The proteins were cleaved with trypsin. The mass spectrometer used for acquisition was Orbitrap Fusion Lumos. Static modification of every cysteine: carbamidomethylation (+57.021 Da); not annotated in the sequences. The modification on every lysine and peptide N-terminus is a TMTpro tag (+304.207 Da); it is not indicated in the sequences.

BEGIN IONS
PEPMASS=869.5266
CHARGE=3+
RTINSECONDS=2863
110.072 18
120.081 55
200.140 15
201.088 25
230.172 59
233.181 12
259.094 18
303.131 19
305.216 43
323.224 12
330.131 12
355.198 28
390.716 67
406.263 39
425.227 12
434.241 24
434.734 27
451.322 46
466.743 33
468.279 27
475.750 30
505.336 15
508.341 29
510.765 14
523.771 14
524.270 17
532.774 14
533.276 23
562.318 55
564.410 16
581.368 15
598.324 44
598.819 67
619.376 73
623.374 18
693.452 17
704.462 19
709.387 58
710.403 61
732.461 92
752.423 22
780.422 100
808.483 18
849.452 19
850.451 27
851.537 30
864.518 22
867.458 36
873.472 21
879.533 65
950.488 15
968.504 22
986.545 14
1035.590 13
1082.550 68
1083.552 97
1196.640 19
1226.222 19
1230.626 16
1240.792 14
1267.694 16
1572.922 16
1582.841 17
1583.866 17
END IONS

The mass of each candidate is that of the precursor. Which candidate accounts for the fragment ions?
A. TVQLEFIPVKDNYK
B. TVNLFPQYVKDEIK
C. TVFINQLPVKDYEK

B - TVNLFPQYVKDEIK. Ion types: b and y; matched: 3 for A, 12 for B and 5 for C.

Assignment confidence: probable, 90%
Annotation: 120.081 = immonium F; 305.216 = cleaved tag; 406.263 = b1; 451.322 = y1; 505.336 = b2; 564.410 = y2; 619.376 = b3; 693.452 = y3; 732.461 = b4; 808.483 = y4; 851.537 = a5; 864.518 = y9^2; 879.533 = b5; 1035.590 = int. PQYVKD; 1240.792 = y5; 1267.694 = b8